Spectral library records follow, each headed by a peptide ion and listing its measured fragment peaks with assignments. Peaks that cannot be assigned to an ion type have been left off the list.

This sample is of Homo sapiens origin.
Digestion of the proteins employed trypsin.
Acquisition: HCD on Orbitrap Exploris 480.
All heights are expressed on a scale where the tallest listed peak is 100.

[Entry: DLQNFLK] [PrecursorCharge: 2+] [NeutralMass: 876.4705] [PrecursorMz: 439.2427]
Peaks
[649.367, 39] y5
[632.339, 24] y5-NH3
[521.308, 16] y4
[503.261, 3] int(LQNF)
[407.265, 5] y3
[390.177, 8] int(QNF)
[381.729, 3] y6++
[375.203, 2] int(NFL)
[262.118, 3] int(NF)
[260.197, 6] y2
[243.109, 4] int(QN)
[229.118, 10] b2
[201.123, 100] a2
[147.113, 17] y1
[130.086, 7] y1-NH3
[129.102, 6] y1-H2O
[120.081, 37] immonium F
Certainty: 99%